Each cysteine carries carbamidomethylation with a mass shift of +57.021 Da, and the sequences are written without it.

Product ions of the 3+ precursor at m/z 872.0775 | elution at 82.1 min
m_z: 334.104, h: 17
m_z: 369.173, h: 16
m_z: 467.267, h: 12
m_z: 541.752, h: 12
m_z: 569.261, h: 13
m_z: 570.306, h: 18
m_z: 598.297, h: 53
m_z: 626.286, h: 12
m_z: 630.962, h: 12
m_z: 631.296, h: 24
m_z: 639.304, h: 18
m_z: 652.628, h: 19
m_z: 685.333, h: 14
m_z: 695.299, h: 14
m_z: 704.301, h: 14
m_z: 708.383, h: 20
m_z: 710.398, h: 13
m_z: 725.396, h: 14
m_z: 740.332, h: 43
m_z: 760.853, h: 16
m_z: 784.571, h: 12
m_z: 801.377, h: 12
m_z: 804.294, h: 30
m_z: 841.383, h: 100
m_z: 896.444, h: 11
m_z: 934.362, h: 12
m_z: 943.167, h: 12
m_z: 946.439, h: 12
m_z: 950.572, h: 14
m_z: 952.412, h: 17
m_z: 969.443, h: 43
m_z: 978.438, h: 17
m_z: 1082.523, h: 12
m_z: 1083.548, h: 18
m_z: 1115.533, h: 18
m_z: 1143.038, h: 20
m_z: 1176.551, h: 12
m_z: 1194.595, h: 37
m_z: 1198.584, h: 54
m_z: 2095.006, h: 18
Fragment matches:
mz,ion
740.33,y6
841.38,y7
969.44,y8
1082.52,y9
598.30,b7
685.33,b8
952.41,y8-NH3
570.31,a7
Match: AAMGPGISCMNDLTIIQTTQGFCK
Confidence: good, 90%
Other contenders: n/a
Mods: only the fixed ones; Elemental formula: C109H180N30O36S4; Precursor mass error: +1.8 ppm; Share of listed intensity explained: 35%; Observed mass: 2613.211 Da; Order not shown by the fragments: A1-I7, C9-I15, T19-K24

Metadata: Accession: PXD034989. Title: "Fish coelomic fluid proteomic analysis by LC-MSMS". Digestion: trypsin. The instrument was timsTOF Pro.